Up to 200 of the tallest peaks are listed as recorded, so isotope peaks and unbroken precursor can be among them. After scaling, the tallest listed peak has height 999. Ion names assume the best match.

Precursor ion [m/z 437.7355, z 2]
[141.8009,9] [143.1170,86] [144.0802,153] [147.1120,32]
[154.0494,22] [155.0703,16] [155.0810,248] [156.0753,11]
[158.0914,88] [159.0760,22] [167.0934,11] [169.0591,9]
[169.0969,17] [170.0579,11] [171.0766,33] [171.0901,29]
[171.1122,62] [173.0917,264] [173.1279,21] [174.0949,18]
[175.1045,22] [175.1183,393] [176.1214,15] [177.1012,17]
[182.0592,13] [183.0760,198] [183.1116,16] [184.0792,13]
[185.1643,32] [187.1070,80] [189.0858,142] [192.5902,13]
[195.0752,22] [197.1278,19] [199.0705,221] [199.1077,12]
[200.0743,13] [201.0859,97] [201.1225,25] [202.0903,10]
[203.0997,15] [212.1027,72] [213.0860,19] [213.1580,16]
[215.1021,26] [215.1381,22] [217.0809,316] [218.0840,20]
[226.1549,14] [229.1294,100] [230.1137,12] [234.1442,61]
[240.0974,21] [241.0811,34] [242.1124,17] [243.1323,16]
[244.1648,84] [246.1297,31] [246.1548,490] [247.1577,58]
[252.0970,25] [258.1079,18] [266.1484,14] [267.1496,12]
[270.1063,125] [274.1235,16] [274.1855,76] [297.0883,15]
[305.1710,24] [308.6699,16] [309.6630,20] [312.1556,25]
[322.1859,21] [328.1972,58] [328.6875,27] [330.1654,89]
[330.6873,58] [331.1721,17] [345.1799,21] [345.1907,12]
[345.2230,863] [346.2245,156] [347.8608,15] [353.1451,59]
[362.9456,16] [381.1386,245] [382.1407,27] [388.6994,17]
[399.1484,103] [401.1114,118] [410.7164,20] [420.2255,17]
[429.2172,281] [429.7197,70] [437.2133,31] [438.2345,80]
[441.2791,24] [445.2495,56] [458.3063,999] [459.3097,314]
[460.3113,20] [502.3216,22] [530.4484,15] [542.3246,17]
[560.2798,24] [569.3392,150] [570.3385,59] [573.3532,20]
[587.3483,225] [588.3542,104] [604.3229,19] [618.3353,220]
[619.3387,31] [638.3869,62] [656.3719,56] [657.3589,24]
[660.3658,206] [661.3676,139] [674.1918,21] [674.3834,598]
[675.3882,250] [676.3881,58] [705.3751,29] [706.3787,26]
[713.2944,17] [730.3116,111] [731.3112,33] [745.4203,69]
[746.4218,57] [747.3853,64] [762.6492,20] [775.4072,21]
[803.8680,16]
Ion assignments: 175.1183 is y(1) +R, 246.1548 is y(2) +A, 345.2230 is y(3) +V, 458.3063 is y(4) +L, 587.3483 is y(5) +E, 674.3834 is y(6) +S, 745.4203 is y(7) +A, 201.0859 is b(2) +EA, 158.0914 is y(1)-NH3, 229.1294 is y(2)-NH3, 328.1972 is y(3)-NH3, 441.2791 is y(4)-NH3, 569.3392 is y(5)-H2O, 656.3719 is y(6)-H2O, 657.3589 is y(6)-NH3, 328.6875 is y(6)-H2O++, 183.0760 is b(2)-H2O, 270.1063 is b(3)-H2O, 399.1484 is b(4)-H2O, 173.0917 is a(2), 429.2172 is precursor-NH3++, 143.1170 is VA-CO internal, 159.0760 is AS internal, 171.1122 is VA internal, 185.1643 is LV-CO internal, 189.0858 is SE-CO internal, 199.0705 is SE-H2O internal, 213.1580 is LV internal, 215.1381 is EL-CO internal, 217.0809 is SE internal, 243.1323 is EL internal, 312.1556 is SEL-H2O internal, 330.1654 is SEL internal, 174.0949 is a(2) iso1, 176.1214 is y(1) iso1, 184.0792 is b(2)-H2O iso1, 200.0743 is SE-H2O internal iso1, 202.0903 is b(2) iso1, 218.0840 is SE internal iso1, 247.1577 is y(2) iso1, 331.1721 is SEL internal iso1, 346.2245 is y(3) iso1, 429.7197 is precursor-NH3++ iso1, 459.3097 is y(4) iso1, 460.3113 is y(4) iso2, 570.3385 is y(5)-H2O iso1, 588.3542 is y(5) iso1, 675.3882 is y(6) iso1, 676.3881 is y(6) iso2, 746.4218 is y(7) iso1
Candidates, best first:
1. EASELVAR (0.99)
Modified residues: none; Molecular formula: C36H63N11O14; Theoretical neutral mass: 873.4556 Da; Intensity explained: 69%; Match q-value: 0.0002; Organism: Bdellovibrio bacteriovorus; Precursor neutral mass: 873.456 Da; Residues the ladder does not order: none

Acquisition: Sample conditions: organism: Bdellovibrio bacteriovorus; material: cells; extract: whole cell extract; method: Q Exactive, HCD, 120 min gradient. The peptides come from proteins digested with trypsin. The fragments were produced by HCD.